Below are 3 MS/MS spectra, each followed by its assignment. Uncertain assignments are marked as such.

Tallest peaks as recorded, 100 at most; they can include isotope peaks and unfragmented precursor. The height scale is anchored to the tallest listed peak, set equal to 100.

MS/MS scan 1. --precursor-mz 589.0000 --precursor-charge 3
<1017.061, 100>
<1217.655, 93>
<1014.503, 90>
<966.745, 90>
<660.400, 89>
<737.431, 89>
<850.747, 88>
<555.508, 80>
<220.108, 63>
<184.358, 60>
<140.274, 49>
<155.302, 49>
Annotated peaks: no assignments
Plausible peptides: no peptide assigned

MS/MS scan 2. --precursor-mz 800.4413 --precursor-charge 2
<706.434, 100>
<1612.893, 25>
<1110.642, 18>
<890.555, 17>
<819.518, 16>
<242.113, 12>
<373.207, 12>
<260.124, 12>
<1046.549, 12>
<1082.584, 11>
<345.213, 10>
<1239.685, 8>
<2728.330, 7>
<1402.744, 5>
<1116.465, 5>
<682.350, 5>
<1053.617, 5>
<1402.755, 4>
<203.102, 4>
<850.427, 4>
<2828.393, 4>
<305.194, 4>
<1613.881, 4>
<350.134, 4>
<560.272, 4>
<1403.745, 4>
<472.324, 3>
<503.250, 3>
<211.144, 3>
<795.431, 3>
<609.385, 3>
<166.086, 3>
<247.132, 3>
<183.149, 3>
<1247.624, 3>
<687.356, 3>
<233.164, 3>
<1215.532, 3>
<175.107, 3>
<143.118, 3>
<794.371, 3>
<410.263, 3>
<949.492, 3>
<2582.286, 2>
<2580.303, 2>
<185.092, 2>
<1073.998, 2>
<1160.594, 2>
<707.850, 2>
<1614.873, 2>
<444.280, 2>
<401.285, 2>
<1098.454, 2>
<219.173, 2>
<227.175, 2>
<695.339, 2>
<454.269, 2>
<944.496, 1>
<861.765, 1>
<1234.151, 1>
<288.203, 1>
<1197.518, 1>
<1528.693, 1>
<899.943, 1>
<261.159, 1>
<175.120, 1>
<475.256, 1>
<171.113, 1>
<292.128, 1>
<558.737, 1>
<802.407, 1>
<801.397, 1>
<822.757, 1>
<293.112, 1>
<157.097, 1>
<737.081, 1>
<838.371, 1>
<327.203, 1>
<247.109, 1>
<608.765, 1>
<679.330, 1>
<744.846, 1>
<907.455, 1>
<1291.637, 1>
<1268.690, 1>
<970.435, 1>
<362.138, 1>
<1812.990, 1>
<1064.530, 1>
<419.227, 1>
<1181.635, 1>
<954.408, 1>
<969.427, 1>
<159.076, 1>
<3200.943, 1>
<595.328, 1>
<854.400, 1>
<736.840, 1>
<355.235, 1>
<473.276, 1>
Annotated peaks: 175.12 = y1 | 682.35 = y5 | 795.43 = y6 | 1082.58 = y9 | 1268.69 = y11 | 261.16 = b2 | 419.23 = b4 | 233.16 = a2
Plausible peptides:
- FLASVSTVLTSK[Formyl]YR (0.35)

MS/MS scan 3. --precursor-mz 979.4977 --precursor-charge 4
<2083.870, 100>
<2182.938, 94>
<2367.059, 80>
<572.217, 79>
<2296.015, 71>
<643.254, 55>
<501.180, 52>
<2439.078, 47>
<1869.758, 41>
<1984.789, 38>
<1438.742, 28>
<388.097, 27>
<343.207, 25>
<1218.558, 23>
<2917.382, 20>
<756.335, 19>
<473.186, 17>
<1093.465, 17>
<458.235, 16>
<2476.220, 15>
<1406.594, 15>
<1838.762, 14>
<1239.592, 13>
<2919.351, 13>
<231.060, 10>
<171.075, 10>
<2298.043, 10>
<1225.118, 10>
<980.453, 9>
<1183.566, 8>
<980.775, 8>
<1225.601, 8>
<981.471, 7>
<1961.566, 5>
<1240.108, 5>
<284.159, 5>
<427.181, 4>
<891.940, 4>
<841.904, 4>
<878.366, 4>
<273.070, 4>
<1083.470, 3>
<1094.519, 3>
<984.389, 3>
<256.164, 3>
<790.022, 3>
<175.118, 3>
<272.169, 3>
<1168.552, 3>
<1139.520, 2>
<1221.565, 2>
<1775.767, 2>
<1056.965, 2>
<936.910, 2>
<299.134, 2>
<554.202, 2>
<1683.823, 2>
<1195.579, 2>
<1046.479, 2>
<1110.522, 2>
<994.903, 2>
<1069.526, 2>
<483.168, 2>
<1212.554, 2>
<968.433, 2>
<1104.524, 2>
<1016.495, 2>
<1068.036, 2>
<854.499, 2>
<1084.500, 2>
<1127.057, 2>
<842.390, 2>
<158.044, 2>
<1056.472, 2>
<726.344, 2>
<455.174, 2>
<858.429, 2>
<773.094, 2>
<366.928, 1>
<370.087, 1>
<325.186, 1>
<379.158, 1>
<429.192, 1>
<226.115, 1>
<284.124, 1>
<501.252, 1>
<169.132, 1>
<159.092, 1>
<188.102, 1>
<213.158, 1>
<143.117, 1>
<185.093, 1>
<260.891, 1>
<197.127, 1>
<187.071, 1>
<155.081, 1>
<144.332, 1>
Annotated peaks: no assignments
Plausible peptides: none found

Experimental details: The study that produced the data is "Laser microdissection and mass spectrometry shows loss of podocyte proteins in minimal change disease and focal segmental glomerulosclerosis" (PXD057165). Organism: Homo sapiens. The sample was digested using trypsin. Measured on Q Exactive.